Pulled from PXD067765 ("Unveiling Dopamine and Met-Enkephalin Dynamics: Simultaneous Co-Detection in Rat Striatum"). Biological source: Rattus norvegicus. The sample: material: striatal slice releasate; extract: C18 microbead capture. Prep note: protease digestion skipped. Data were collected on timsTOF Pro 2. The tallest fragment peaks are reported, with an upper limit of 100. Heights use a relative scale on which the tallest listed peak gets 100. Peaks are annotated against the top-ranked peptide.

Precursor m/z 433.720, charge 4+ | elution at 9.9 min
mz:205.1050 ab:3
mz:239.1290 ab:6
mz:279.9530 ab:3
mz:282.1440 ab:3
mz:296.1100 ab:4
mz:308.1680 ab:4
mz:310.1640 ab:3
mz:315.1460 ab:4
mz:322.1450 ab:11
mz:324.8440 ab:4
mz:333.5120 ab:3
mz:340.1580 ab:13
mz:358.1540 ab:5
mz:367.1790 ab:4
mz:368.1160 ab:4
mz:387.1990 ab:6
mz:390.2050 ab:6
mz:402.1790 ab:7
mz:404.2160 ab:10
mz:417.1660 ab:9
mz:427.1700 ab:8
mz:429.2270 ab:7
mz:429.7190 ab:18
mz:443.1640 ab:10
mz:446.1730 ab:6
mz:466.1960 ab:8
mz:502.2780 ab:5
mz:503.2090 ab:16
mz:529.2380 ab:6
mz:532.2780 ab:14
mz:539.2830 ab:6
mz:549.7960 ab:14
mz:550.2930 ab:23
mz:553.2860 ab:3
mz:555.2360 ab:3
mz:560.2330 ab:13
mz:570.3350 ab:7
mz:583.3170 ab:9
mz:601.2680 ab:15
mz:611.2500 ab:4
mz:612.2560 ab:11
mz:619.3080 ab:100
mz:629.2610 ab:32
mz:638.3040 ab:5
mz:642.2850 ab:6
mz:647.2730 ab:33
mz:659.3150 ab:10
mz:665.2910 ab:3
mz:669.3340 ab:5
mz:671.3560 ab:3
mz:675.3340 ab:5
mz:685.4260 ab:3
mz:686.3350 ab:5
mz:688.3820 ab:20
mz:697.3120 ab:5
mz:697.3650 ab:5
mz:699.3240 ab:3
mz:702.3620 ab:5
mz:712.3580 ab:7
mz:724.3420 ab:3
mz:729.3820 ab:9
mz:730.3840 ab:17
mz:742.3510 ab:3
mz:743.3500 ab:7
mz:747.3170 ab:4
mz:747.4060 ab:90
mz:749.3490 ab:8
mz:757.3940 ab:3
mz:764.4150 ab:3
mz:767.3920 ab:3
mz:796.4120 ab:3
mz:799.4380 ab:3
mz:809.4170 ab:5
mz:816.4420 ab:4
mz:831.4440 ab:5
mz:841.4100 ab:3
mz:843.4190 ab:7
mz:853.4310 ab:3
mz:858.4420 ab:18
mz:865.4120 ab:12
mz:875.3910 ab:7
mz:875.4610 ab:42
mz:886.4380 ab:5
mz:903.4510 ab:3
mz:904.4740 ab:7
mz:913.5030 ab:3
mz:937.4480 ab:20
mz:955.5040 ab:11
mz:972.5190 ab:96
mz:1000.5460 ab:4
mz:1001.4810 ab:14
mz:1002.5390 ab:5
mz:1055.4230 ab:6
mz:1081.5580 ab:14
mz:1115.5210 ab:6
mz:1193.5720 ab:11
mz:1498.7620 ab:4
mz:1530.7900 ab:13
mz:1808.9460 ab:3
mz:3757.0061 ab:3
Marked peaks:
y5++: 310.1640
b3-H2O: 322.1450
y8+++: 324.8440
b3: 340.1580
y3-NH3: 387.1990
THY internal: 402.1790
y3: 404.2160
precursor-H2O++++: 429.2270
y7-NH3++: 429.7190
b4: 503.2090
y4: 532.2780
b5: 560.2330
y5: 619.3080
b6-H2O: 629.2610
b6: 647.2730
y6-H2O: 729.3820
y6-NH3: 730.3840
b7-H2O: 742.3510
y6: 747.4060
y7-NH3: 858.4420
y7: 875.4610
y8-NH3: 955.5040
y8: 972.5190
Interpretation: TTHYGSLPQKSQRTQ
Confidence: 0.99
PTMs: none; Molecular formula: C73H118N24O25; Bond coverage: 10 of 14; From protein: Myelin basic protein (Mbp, P02688); Taxon: Rattus norvegicus; Precursor neutral mass: 1730.851 Da; Order not fixed by the main ion series: T1-H3, R13-Q15